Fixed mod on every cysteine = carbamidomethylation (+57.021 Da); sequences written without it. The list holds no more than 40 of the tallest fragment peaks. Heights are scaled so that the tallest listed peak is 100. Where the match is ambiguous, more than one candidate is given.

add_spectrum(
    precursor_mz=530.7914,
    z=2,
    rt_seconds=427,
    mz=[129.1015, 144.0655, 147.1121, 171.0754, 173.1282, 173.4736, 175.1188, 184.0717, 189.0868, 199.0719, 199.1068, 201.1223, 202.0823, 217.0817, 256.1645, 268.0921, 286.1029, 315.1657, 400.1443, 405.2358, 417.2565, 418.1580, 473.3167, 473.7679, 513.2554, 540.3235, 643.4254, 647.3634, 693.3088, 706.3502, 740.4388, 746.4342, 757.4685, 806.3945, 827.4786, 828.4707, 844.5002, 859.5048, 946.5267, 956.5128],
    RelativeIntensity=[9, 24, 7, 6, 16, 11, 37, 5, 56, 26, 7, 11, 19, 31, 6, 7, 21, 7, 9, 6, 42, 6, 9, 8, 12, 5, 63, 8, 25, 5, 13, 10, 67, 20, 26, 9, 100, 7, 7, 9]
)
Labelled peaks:
- 175.12: y1
- 184.07: int(SN-H2O)
- 189.09: a2
- 199.07: b2-H2O
- 202.08: int(SN)
- 217.08: b2
- 286.10: b3-H2O
- 315.17: int(SNL)
- 400.14: b4-H2O
- 417.26: y2
- 418.16: b4
- 643.43: y4
- 740.44: y5-NH3
- 757.47: y5
- 827.48: y6-NH3
- 844.50: y6
Ranking:
- DTSNLLK[GG]R: 99%
Modified residues: a diglycine remnant of ubiquitin on K7 | Chemical formula: C43H77N15O16 | Calculated mass: 1059.5673 Da | Mass error: +0.9 ppm | Cleavages seen: 5 of 7 | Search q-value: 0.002 | Protein: Cysteine sulfinic acid decarboxylase (Csad, Q9DBE0)

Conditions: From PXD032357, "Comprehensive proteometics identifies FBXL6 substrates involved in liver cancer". Taxon: Mus musculus. The sample: material: liver tissue; health: hepatocellular carcinoma. The enzyme used for digestion was trypsin. Run on Orbitrap Fusion, fragmented with HCD.